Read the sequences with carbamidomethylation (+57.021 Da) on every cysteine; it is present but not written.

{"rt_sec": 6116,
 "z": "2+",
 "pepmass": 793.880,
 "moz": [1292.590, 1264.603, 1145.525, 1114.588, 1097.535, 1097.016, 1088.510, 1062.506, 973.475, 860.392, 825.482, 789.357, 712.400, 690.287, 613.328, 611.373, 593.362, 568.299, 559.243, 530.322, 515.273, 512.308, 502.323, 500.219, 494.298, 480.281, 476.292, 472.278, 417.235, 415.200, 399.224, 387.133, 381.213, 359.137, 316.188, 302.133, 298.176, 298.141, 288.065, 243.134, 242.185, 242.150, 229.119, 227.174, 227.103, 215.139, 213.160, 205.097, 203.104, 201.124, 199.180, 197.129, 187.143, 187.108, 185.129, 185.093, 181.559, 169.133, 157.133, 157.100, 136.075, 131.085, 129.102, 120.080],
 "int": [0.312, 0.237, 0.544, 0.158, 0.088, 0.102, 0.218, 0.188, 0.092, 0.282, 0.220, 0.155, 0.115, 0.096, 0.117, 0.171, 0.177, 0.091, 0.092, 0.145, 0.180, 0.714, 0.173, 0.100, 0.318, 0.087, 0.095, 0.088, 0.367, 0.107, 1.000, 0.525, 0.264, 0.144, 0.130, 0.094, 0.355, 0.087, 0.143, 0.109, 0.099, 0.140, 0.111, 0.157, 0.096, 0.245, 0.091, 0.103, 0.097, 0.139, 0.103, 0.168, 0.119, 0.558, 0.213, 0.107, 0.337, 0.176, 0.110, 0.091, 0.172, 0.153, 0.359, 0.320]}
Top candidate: ERSADMVALDGFIY - 0.99
Modifications: none; Molecular formula: C70H107N17O23S; Theoretical neutral mass: 1585.7446 Da; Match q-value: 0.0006; Protein match: Kelch repeat and BTB domain-containing protein 11 (KBTBD11, O94819); Location: 490-503; Taxon: Homo sapiens; Observed mass: 1585.745 Da
Peaks accounted for: 120.080 -> imm F, 136.075 -> imm Y, 559.243 -> b5, 690.287 -> b6, 789.357 -> b7, 860.392 -> b8, 973.475 -> b9, 1088.510 -> b10, 1145.525 -> b11, 1264.603 -> a12, 1292.590 -> b12

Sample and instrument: Biological source: Homo sapiens. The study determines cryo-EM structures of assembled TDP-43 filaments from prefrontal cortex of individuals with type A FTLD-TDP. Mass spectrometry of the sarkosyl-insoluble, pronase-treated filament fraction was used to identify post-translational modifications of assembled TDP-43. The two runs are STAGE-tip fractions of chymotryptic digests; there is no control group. Proteins were proteolysed with chymotrypsin. Acquired on Orbitrap Eclipse with HCD.